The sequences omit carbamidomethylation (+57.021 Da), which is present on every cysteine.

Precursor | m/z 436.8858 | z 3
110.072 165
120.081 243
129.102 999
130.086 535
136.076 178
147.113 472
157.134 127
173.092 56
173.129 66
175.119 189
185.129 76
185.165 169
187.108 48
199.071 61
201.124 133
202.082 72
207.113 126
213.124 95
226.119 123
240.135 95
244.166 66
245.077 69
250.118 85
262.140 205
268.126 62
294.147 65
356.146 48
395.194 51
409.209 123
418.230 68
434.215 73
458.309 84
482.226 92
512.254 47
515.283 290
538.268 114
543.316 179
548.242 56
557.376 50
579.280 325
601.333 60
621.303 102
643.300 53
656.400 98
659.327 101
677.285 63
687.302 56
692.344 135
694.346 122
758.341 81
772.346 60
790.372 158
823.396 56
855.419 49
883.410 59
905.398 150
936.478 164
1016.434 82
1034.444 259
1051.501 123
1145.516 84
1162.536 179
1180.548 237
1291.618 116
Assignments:
147.113 y1 +K
262.140 y2 +D
409.209 y3 +F
694.346 y5 +RE
823.396 y6 +E
936.478 y7 +L
1051.501 y8 +D
1180.548 y9 +E
1162.536 b9
129.102 y1-H2O
130.086 y1-NH3
240.135 b2-H2O
356.146 b3-NH3
883.410 b7-NH3
1145.516 b9-NH3
548.242 internal-REFD
120.081 F immonium
Sequence: KEDLEREFDK - secure
Chemical formula: C56H89N15O21
Calculated mass: 1307.6357 Da
Cleavages seen: 8 of 9
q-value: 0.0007
Precursor neutral mass: 1307.636 Da

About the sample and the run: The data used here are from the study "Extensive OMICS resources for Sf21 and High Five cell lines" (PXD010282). Species listed for the study: Spodoptera frugiperda and Trichoplusia ni. Proteins were digested with trypsin. Fragments with a clear isotope pattern were recalculated as singly charged ions.